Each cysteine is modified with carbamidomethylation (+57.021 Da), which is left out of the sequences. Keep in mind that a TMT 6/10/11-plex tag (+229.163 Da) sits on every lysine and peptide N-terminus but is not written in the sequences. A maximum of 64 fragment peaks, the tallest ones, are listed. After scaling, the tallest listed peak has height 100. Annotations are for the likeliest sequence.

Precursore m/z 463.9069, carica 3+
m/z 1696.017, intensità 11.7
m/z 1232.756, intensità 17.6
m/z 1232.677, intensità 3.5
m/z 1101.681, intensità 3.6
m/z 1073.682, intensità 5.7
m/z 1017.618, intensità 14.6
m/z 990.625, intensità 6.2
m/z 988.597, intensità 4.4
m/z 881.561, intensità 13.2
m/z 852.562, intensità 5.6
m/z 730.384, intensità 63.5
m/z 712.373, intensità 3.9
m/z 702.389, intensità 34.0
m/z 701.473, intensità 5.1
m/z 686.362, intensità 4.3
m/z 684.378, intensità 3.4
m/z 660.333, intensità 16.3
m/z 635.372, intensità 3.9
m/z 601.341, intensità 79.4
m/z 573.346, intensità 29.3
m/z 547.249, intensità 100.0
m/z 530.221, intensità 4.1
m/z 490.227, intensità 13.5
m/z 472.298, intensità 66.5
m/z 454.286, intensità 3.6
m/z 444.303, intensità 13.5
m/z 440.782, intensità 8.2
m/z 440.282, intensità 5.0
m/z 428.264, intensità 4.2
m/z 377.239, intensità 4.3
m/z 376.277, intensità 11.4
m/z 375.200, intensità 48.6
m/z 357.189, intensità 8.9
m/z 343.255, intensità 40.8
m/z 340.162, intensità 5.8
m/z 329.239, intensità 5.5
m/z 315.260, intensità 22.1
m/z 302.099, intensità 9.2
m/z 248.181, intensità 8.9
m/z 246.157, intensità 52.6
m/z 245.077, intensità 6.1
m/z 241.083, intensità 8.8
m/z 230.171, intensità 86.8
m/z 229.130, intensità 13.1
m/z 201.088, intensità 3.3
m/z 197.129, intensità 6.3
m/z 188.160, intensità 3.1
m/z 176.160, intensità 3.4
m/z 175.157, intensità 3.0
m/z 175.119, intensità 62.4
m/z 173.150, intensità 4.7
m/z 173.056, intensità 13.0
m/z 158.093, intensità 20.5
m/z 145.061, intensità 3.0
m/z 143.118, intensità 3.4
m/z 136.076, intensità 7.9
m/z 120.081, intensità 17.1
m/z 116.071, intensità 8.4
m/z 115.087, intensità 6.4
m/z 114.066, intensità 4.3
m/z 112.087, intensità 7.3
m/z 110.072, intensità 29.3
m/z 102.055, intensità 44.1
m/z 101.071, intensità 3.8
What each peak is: 175.119: y1 +R | 246.157: y2 +A | 375.200: y3 +E | 490.227: y4 +D | 547.249: y5 +G | 660.333: y6 +L | 343.255: b1 +I | 472.298: b2 +E | 601.341: b3 +E | 730.384: b4 +E | 158.093: y1-NH3 | 229.130: y2-NH3 | 357.189: y3-H2O | 530.221: y5-NH3 | 454.286: b2-H2O | 712.373: b4-H2O | 315.260: a1 | 444.303: a2 | 573.346: a3 | 702.389: a4 | 145.061: int. GD-CO | 173.056: int. GD | 201.088: int. EA | 245.077: int. DE | 302.099: int. GDE | 102.055: imm(E) | 112.087: imm(R-NH3) | 230.171: cleaved tag
Top hit: IEEELGDEAR (0.99)
PTMs: only the fixed ones
Calculated monoisotopic mass: 1388.6986 Da
Mass error: +0.2 ppm
Share of listed intensity explained: 77%
Backbone bonds with an ion: 9 of 9
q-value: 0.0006
Protein match: Gamma-enolase (ENO2, P09104)
Protein positions: 413-422
Taxon: Homo sapiens
Order not fixed by the main ion series: none

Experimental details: The specimen is from Homo sapiens. Sample details: strain: iPSC line with NKX2-1 GFP and SFTPC tdTomato reporters; material: iPSC-derived alveolar epithelial type 2 cells; genotype: doxycycline-inducible KRAS G12D in AAVS1; extract: whole proteome; tmt mix: doxycycline vs vehicle. Proteins were cut into peptides with trypsin. The instrument was Q Exactive HF-X. Peaks come from MaxQuant's processed lists, in which most multiply charged fragments are given as 1+.